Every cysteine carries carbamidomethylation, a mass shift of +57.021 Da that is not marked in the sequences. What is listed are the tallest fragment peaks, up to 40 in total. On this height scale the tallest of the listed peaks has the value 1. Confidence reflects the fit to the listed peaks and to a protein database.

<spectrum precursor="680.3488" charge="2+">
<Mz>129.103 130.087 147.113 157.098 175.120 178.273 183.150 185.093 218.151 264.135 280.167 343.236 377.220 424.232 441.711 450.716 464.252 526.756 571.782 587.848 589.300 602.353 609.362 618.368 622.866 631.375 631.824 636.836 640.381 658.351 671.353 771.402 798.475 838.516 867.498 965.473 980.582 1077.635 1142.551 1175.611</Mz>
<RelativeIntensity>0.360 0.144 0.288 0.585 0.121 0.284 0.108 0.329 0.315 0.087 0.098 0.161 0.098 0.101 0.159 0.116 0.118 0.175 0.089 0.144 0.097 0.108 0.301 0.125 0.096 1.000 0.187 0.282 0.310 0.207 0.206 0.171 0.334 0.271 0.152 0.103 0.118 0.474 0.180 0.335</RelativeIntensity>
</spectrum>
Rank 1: SPPLS(ph)PVGTTPVK - 99%
Elemental formula: C58H99N14O21P
Calculated monoisotopic mass: 1358.6847 Da
Share of listed intensity explained: 50%
Observed mass: 1358.683 Da
Residues the ladder does not order: P3-L4, P6-V7, G8-T10, P11-V12
Ion assignments:
y(1)-H2O: 129.10
y(1)-NH3: 130.09
y(1): 147.11
a(2): 157.10
b(2): 185.09
b(3)-H2O: 264.14
y(3): 343.24
b(4)-H2O: 377.22
b(5)-H3PO4: 464.25
y(12)-H3PO4++: 587.85
y(6): 602.35
y(12)++: 636.84
precursor-H2O++: 671.35
y(8): 798.48
y(9)-H3PO4: 867.50
y(9): 965.47
y(10)-H3PO4: 980.58
y(11)-H3PO4: 1077.64
y(11): 1175.61

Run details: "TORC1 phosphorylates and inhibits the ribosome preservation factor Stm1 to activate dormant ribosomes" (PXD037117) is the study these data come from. Organisms in this study: Saccharomyces cerevisiae and Homo sapiens. Experimental condition: extract: phosphopeptides (Fe(III)-IMAC enrichment). Instrument | Orbitrap Fusion Lumos.